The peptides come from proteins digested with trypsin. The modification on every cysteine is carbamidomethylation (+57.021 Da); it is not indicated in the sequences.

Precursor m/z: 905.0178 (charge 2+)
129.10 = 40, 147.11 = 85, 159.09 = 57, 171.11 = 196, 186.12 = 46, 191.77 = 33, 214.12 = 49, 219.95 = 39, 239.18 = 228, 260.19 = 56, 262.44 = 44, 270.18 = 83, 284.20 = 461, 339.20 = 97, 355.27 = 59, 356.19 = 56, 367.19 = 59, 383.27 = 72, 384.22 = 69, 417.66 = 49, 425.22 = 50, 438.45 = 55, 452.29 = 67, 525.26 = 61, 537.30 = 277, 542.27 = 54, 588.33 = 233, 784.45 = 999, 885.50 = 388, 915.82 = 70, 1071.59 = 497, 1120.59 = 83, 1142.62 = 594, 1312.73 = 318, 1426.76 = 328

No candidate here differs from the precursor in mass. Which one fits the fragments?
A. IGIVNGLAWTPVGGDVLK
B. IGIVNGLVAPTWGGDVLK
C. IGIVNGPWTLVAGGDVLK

A
Matched b and y ions: 12 for A, 9 for B and 8 for C.

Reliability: 0.99
Annotation: 147.11 = y1 | 260.19 = y2 | 588.33 = y6 | 784.45 = y8 | 885.50 = y9 | 1071.59 = y10 | 1142.62 = y11 | 1312.73 = y13 | 1426.76 = y14 | 171.11 = b2 | 284.20 = b3 | 383.27 = b4 | 129.10 = y1-H2O | 537.30 = b6-NH3 | 355.27 = a4 | 186.12 = internal VN-CO | 214.12 = internal VN | 270.18 = internal GIV | 356.19 = internal NGLA | 384.22 = internal GIVN | 525.26 = internal PVGGDV | 159.09 = W immonium